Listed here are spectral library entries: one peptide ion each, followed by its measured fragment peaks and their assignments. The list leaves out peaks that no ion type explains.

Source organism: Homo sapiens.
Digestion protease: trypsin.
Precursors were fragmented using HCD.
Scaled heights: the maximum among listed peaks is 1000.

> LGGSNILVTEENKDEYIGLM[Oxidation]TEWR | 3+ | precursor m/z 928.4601
1) Mz = 136.076; y = 39; assignment = immonium Y
2) Mz = 143.118; y = 29; assignment = a2
3) Mz = 171.114; y = 32; assignment = b2
4) Mz = 175.119; y = 145; assignment = y1
5) Mz = 228.135; y = 41; assignment = b3
6) Mz = 244.131; y = 29; assignment = internal KD
7) Mz = 315.168; y = 34; assignment = b4
8) Mz = 361.200; y = 273; assignment = y2
9) Mz = 412.183; y = 133; assignment = b5-NH3
10) Mz = 429.210; y = 135; assignment = b5
11) Mz = 490.241; y = 48; assignment = y3
12) Mz = 514.302; y = 46; assignment = a6
13) Mz = 524.284; y = 55; assignment = b6-H2O
14) Mz = 525.268; y = 213; assignment = b6-NH3
15) Mz = 542.293; y = 174; assignment = b6
16) Mz = 591.289; y = 178; assignment = y4
17) Mz = 637.372; y = 31; assignment = b7-H2O
18) Mz = 638.352; y = 147; assignment = b7-NH3
19) Mz = 655.382; y = 94; assignment = b7
20) Mz = 736.447; y = 35; assignment = b8-H2O
21) Mz = 737.423; y = 137; assignment = b8-NH3
22) Mz = 738.321; y = 237; assignment = y5
23) Mz = 754.445; y = 133; assignment = b8
24) Mz = 844.432; y = 207; assignment = y7-CH4SO
25) Mz = 851.415; y = 119; assignment = y6
26) Mz = 881.932; y = 56; assignment = b16++
27) Mz = 908.431; y = 1000; assignment = y7
28) Mz = 1015.471; y = 129; assignment = y16++
29) Mz = 1021.518; y = 242; assignment = y8
30) Mz = 1065.006; y = 41; assignment = y17++
31) Mz = 1121.540; y = 190; assignment = y18++
32) Mz = 1184.571; y = 92; assignment = y9
33) Mz = 1307.127; y = 34; assignment = y22++
34) Mz = 1335.656; y = 37; assignment = y23++
P(correct): 0.99